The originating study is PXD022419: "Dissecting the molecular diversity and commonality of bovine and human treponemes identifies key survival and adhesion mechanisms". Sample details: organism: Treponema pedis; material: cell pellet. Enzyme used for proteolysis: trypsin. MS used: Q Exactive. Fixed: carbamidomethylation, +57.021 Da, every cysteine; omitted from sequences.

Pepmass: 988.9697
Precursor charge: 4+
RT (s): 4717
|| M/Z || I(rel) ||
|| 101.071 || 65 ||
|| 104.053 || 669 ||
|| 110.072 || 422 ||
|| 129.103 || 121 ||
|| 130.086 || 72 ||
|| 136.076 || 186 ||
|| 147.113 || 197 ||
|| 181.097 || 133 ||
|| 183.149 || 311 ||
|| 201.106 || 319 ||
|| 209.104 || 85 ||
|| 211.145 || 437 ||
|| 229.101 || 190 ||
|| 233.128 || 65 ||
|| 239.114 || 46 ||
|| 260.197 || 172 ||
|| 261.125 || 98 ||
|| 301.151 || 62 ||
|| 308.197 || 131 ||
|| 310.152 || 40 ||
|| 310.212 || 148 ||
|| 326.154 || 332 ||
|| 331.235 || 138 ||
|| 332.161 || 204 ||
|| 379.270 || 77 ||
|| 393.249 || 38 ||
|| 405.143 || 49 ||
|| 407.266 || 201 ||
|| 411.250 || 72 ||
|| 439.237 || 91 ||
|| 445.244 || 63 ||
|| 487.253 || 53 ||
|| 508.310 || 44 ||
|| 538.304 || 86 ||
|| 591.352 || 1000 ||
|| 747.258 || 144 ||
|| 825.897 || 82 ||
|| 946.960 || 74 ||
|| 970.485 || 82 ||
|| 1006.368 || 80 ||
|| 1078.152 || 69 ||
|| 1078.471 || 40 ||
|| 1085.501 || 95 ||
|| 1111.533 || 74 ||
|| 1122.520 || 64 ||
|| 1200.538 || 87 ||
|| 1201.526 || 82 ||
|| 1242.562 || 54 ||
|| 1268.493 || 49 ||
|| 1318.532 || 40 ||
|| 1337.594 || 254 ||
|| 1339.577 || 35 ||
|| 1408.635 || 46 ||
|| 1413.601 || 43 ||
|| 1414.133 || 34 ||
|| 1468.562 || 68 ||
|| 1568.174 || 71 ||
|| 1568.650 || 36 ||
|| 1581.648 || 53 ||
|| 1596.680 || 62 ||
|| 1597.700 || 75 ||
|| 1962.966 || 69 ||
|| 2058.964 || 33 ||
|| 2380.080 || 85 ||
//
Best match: MPPLVTAQTGMDVMTHAIEAYVSTAHDDYTDPYALK, probability 90%
Monoisotopic mass: 3951.8369 Da; Bond coverage: 16 of 35; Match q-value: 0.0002; Protein match: Iron-containing alcohol dehydrogenase (TPE_0336, S5ZJU8); Residues: 182-217; Neutral mass: 3951.850 Da
Explained peaks: y5 (591.35); Imm-M (104.05); PL internal (211.15); Imm-H (110.07); b3 (326.15); a2 (201.11); PL-CO internal (183.15); y11 (1337.59); VMT internal (332.16); PPLV internal (407.27); y1 (147.11); b2 (229.10); Imm-Y (136.08); y2 (260.20); PLV internal (310.21); y3 (331.24); PPL internal (308.20); y1-H2O (129.10); PY internal (261.13); y9 (1085.50); b4 (439.24); y10 (1200.54); b5 (538.30); y21 (2380.08); HA internal (209.10); y8 (970.49); y1-NH3 (130.09); PY-CO internal (233.13); Imm-Q (101.07); PYAL internal (445.24); TAQ internal (301.15); b12 (1242.56); TGMD internal (405.14); TH internal (239.11); y12 (1408.64); PPLVT internal (508.31); THA internal (310.15); y18 (2058.96)